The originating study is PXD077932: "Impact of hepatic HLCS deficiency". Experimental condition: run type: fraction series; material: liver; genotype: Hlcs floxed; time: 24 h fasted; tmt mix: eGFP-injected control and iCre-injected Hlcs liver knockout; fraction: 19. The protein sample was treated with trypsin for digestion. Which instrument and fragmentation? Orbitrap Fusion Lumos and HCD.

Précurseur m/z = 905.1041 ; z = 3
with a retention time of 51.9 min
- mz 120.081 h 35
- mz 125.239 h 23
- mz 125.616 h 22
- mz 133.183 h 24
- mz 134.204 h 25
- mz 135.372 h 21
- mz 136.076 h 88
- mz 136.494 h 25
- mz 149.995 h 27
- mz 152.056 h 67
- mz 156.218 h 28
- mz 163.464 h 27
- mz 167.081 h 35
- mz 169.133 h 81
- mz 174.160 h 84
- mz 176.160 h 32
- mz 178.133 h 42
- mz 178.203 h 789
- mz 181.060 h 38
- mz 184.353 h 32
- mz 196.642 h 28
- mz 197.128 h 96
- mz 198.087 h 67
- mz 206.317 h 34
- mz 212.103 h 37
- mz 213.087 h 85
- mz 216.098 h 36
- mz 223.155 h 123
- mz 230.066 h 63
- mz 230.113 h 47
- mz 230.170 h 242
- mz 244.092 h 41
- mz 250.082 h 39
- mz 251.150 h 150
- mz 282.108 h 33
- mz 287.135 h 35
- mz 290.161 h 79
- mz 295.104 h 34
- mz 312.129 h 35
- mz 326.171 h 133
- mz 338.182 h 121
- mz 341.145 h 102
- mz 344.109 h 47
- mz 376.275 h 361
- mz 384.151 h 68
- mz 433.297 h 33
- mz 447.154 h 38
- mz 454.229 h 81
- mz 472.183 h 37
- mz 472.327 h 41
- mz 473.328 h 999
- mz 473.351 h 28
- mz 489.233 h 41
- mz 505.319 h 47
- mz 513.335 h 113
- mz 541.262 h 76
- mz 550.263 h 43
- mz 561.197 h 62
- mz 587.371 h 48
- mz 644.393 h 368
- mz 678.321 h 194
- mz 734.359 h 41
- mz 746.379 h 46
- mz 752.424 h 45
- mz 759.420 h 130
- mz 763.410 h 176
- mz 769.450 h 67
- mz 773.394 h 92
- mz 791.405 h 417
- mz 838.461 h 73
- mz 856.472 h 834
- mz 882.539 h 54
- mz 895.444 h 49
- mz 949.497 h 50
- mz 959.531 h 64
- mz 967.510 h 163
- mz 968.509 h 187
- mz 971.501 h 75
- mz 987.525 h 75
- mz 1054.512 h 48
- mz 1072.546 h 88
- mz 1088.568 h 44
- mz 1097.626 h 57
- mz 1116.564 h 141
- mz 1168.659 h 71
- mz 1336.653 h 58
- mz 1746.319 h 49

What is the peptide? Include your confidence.
HISPDQLPVEYGGTM[Oxidation]TDPDGNPK[TMT6plex] [0.99]

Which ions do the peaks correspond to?
136.076: Imm-Y | 169.133: int PV-CO | 197.128: int PV | 198.087: int GGT-H2O | 212.103: int NP | 213.087: int PD | 216.098: int GGT | 223.155: a2 | 230.170: intact tag | 244.092: int DQ | 251.150: b2 | 326.171: int PVE | 338.182: b3 | 341.145: int PDQ | 376.275: y1 | 384.151: int PDGN | 454.229: int PDQL | 473.328: y2 | 489.233: int PVEY | 550.263: b5 | 587.371: y3 | 644.393: y4 | 678.321: b6 | 759.420: y5 | 763.410: a7 | 773.394: b7-H2O | 791.405: b7 | 838.461: y6-H2O | 856.472: y6 | 959.531: a9 | 971.501: y7 | 987.525: b9 | 1072.546: y8 | 1088.568: a10 | 1116.564: b10 | 1336.653: b12